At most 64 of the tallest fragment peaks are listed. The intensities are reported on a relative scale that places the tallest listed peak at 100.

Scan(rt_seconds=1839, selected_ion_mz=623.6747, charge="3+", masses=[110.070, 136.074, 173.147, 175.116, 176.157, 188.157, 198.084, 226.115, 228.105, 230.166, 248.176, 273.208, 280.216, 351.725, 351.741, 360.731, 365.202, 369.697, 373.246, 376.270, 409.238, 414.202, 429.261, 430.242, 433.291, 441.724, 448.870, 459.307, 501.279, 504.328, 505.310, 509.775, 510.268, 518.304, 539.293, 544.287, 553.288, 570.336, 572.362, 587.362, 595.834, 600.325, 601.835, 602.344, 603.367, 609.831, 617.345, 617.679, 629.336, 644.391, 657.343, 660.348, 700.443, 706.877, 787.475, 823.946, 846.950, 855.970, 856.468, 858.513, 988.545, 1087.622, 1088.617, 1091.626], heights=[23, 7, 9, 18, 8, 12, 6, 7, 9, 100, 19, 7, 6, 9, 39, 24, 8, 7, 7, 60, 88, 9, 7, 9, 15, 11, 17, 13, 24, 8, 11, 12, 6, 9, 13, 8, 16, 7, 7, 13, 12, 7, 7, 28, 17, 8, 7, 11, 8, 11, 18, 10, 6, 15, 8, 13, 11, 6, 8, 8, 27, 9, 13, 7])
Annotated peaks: 376.270 y1 +K(+229.16), 351.725 b2++ +(+229.16)-K(+229.16)D, 409.238 b3++ +N(+0.98), 509.775 b5++ +SN, 553.288 b6++ +S, 609.831 b7++ +L, 459.307 y2-CH4SO, 587.362 y3-CH4SO, 700.443 y4-CH4SO, 787.475 y5-CH4SO, 988.545 y7-CH4SO, 544.287 b6-H2O++, 602.344 precursor-CH4SO+++, 230.166 whole tag
Call: (+229.16)-K(+229.16)DN(+0.98)SNSLQM(+15.99)K(+229.16), probable, 95%
Formula: C70[13C]12H140N17[15N]3O26S
Calculated monoisotopic mass: 1868.0282 Da
Mass error: -13.9 ppm
Intensity explained: 41%
Backbone bonds with an ion: 6 of 9
Residues the ladder does not order: K1-D2, S4-N5, Q8-M9

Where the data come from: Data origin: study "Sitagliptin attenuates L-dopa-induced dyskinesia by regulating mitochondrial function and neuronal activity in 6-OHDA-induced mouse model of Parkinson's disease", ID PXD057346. Species sampled: Mus musculus. Digestion enzyme: trypsin. Fragmentation was carried out by HCD, with Orbitrap Exploris 240 as the instrument.